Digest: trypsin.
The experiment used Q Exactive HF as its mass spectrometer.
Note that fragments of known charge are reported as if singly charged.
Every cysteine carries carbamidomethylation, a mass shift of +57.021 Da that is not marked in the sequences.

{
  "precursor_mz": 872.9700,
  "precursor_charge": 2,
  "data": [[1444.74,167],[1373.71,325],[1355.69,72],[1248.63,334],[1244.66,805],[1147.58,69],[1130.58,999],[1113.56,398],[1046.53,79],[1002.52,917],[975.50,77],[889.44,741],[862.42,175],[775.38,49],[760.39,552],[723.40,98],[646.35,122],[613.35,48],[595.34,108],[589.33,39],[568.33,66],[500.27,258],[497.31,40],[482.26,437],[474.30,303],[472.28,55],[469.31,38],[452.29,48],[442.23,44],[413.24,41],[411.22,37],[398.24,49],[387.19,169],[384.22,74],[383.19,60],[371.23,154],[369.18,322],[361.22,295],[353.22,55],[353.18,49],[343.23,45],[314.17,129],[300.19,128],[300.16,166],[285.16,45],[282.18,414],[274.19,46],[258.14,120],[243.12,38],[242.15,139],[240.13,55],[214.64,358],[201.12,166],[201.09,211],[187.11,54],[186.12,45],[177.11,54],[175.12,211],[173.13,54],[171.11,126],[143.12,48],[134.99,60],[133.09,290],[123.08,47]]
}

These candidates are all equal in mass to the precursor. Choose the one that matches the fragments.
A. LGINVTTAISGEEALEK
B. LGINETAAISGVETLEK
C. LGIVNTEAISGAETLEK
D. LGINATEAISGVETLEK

A

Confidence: 99%
Assignments: y7 (775.38), y8 (862.42), y9 (975.50), y10 (1046.53), y11 (1147.58), y12 (1248.63), b2 (171.11), b4 (398.24), b5 (497.31), y2-H2O (258.14), y3-H2O (371.23), a2 (143.12), a5 (469.31), int(GIN) (285.16), int(EAL) (314.17), int(GINV) (384.22), int(ISGE) (387.19)